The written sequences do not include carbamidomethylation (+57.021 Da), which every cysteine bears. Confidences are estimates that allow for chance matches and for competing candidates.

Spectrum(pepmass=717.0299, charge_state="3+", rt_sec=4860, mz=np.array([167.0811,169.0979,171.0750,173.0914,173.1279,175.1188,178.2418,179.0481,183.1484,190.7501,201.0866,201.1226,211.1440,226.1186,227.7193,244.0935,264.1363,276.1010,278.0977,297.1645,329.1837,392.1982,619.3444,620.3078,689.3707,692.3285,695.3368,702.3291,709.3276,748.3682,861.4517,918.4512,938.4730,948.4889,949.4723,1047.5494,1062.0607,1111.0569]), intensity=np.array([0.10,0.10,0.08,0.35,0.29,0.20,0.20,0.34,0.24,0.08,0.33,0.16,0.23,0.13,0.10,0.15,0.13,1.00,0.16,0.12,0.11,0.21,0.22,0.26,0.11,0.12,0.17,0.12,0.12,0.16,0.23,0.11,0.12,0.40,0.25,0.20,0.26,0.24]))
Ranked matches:
1) VTQLDSTVEEVSLQDINMK | probable
Calculated mass: 2148.0620 Da; Error: +2.7 ppm; Share of listed intensity explained: 25%; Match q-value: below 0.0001; Observed mass: 2148.068 Da; Stretches of unproven order: V1-T2, L4-E10, D15-I16, N17-K19
Labelled peaks: 392.20 (y3) | 620.31 (y5) | 748.37 (y6) | 861.45 (y7) | 948.49 (y8) | 1047.55 (y9) | 201.12 (b2) | 329.18 (b3) | 173.13 (a2)

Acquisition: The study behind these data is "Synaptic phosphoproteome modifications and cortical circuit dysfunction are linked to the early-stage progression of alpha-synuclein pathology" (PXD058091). Species: Mus musculus. Cortex homogenized in ammonium bicarbonate with inhibitors, acetone precipitated, reduced/alkylated (iodoethanol), barocycler trypsin digestion, C18 desalting, PolyMAC phosphopeptide enrichment; nanoLC C18 160-min gradient, Orbitrap Fusion Lumos DDA HCD. Protease used: trypsin. Fragmentation was carried out by HCD, with Orbitrap Fusion Lumos as the instrument.